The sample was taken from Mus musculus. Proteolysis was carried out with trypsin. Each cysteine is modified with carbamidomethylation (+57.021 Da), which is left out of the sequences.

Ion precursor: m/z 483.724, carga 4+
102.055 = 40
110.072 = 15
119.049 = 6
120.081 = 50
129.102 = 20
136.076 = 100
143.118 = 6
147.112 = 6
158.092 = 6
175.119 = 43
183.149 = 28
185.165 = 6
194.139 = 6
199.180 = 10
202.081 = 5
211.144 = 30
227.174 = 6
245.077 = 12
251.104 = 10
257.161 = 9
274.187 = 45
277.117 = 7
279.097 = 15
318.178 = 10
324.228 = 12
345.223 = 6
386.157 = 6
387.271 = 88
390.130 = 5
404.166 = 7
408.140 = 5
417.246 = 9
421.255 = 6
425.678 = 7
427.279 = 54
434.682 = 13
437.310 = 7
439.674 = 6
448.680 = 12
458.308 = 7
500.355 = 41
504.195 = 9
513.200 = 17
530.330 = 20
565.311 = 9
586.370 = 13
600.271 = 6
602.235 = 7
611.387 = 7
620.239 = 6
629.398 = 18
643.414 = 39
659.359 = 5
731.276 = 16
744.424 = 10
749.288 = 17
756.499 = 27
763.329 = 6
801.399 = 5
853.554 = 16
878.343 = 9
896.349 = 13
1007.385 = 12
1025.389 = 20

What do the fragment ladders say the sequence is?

Charge 4+ and m/z 483.724 put the neutral mass of the precursor at 1930.867 Da.

y series, reading in from the C-terminus, initial value water plus a proton (19.018):
y1 175.119: +156.101 = R
y2 274.187: +99.068 = V
y3 387.271: +113.084 = L/I
y4 500.355: +113.084 = L/I
y5 629.398: +129.043 = E
y6 744.424: +115.026 = D
Intact peptide (MH+) less the final y ion: 1187.45 = an unread stretch

Start at 1.007 (a proton) and follow the b series from the N-terminus:
b? 404.166: +403.159 = an unread stretch
b? 620.239: +216.073 = a gap that could be D + T, or E + S
b? 749.288: +129.049 = E
b? 896.349: +147.061 = F
b? 1025.389: +129.040 = E

Between the cleavages of b 1025.389 and y 744.424, by the precursor mass: 163.07 = Y

Combined: {403.159}{216.073}EFEYDELLVR. These steps give only the mass of each gap. Mass does not tell L from I, so L stands for either.

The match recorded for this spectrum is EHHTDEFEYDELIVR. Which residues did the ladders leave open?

403.159 = EHH (calculated 403.160)
216.073 = TD (calculated 216.075)
The peptide's calculated mass is 1930.870 Da.

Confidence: 99%
Assigned peaks: {"a1": 102.055, "Imm-H": 110.072, "Imm-F": 120.081, "Imm-Y": 136.076, "y1-NH3": 158.092, "y1": 175.119, "y3++": 194.139, "int. LI-CO": 199.180, "int. LI": 227.174, "int. DE": 245.077, "int. YD-CO": 251.104, "y2-NH3": 257.161, "y2": 274.187, "int. EF": 277.117, "int. YD": 279.097, "b3-H2O": 386.157, "y3": 387.271, "int. EYD-H2O": 390.130, "b3": 404.166, "int. EYD": 408.140, "b7-H2O++": 439.674, "b7++": 448.680, "y4": 500.355, "b8-H2O++": 504.195, "b8++": 513.200, "b5-H2O": 602.235, "y5-H2O": 611.387, "b5": 620.239, "y5": 629.398, "b6-H2O": 731.276, "y6": 744.424, "b6": 749.288, "b7-H2O": 878.343, "b7": 896.349, "b8-H2O": 1007.385, "b8": 1025.389}